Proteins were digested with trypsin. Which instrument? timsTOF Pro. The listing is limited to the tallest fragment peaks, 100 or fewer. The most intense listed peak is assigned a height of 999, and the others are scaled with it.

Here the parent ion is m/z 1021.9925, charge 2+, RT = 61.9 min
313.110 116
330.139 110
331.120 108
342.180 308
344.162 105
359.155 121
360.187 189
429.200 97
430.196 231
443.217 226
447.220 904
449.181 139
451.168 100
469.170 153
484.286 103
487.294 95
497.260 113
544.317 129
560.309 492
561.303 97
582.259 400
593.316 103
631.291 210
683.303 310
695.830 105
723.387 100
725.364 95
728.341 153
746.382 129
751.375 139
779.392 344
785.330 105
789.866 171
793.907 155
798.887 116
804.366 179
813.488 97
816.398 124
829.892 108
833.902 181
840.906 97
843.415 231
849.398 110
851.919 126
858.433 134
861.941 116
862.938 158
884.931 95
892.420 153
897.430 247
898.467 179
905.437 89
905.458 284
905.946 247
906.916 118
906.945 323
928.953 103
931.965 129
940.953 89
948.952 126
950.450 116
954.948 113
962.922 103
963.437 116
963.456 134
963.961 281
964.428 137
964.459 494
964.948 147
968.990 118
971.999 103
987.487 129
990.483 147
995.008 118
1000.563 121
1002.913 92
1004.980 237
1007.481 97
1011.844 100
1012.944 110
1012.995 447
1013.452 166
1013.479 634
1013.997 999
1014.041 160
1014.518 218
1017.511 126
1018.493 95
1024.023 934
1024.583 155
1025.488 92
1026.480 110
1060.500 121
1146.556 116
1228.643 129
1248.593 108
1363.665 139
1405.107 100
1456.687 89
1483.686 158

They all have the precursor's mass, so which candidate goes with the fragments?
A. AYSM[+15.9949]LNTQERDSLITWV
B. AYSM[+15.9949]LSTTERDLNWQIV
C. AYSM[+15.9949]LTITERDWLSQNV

Option C. b and y ion matches: 3 for A, 4 for B and 13 for C.

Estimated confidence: 99%
Identified fragments:
internal SQN: 330.14
y3-18: 342.18
y3: 360.19
y4-17: 430.20
y4: 447.22
b4-18: 451.17
b4: 469.17
b5: 582.26
b6: 683.30
y6: 746.38
y13-17^2: 779.39
b13^2: 798.89
b8: 897.43
b16-17^2: 954.95
b16^2: 963.46
b16^2 13C: 963.96
b16^2 13C2: 964.46
precursor-18^2: 1013.00
precursor-17^2: 1013.48
y8: 1017.51
b9: 1026.48
y9: 1146.56
b12: 1483.69